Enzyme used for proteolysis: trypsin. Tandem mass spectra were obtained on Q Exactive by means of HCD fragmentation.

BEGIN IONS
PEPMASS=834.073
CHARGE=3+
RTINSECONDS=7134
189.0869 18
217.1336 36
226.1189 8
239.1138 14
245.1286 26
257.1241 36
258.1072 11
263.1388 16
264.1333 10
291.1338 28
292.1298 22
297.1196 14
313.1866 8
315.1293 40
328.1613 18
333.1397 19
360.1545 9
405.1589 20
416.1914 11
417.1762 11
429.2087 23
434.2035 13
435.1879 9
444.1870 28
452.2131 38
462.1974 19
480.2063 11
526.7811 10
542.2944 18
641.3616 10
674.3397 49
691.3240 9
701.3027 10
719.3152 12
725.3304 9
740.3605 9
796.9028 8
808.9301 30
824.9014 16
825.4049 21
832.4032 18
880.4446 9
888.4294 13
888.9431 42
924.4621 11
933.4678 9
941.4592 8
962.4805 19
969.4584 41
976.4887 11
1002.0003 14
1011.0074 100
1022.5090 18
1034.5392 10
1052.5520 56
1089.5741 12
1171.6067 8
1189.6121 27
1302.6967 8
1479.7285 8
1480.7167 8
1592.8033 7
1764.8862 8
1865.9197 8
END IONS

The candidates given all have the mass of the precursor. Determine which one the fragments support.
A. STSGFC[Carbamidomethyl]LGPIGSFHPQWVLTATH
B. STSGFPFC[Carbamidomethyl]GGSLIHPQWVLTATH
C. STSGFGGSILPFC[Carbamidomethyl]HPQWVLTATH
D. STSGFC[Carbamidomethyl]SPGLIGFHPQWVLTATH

Choice B, STSGFPFC[Carbamidomethyl]GGSLIHPQWVLTATH.

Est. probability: 0.99
Matched peaks: y18²⁺ at 1011.01, y9 at 1052.55, y16²⁺ at 888.94, b4-H2O at 315.13, a5 at 452.21, y2 at 257.12, FP-CO internal at 217.13, y15²⁺ at 808.93, y10 at 1189.61, FP internal at 245.13, y4 at 429.21, SGF internal at 292.13, PFC[Carbamidomethyl] internal at 405.16, b4 at 333.14, b5-H2O at 462.20, y17²⁺ at 962.48, y3 at 328.16, y5 at 542.29, b2 at 189.09, y2-H2O at 239.11, y18-H2O²⁺ at 1002.00, b5 at 480.21, b3-H2O at 258.11, y9²⁺ at 526.78, y9-H2O at 1034.54, y6 at 641.36, y10-H2O at 1171.61, PQ internal at 226.12, y11 at 1302.70